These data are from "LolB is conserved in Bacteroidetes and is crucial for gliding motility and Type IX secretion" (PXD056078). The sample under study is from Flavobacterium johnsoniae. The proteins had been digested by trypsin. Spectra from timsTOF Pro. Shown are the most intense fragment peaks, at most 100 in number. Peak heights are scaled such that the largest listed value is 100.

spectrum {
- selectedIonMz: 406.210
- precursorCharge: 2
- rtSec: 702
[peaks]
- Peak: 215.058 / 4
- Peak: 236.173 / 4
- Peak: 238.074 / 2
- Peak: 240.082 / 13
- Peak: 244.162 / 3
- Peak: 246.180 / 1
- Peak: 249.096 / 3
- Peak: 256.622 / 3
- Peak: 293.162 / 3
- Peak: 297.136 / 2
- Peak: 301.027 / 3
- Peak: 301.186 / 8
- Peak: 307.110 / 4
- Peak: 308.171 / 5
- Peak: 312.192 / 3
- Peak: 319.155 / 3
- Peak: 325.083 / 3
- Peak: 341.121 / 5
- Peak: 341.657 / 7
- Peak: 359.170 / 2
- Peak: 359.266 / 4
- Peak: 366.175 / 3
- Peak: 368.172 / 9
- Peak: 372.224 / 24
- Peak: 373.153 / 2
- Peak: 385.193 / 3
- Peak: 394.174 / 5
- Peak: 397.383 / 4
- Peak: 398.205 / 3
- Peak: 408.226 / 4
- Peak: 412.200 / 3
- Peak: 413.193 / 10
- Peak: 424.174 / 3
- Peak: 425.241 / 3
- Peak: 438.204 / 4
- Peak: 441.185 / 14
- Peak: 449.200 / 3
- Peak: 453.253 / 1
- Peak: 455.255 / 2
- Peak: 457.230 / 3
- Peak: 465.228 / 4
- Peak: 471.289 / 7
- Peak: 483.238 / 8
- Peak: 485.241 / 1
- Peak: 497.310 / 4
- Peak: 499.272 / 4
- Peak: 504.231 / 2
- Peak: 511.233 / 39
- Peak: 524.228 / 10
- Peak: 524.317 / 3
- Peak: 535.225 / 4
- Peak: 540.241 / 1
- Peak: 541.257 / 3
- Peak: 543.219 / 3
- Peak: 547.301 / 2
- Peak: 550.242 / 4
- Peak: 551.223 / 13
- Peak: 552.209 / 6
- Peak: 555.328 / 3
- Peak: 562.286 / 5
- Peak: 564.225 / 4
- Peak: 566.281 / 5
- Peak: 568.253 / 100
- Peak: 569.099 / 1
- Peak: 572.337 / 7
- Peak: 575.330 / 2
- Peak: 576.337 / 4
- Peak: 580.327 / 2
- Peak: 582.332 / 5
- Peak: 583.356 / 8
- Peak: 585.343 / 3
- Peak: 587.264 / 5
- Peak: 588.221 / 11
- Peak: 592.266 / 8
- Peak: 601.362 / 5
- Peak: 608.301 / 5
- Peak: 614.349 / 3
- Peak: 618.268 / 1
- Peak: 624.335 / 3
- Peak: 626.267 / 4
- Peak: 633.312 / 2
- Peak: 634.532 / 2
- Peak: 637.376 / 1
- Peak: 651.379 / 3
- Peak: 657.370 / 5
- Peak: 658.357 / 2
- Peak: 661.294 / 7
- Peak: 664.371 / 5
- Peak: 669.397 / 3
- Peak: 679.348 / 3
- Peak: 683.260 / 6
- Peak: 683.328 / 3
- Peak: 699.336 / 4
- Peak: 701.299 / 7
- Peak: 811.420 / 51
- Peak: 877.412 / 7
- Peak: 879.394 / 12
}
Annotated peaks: no ion series assigned
Interpretation: no reliable match
Measured neutral mass: 810.405 Da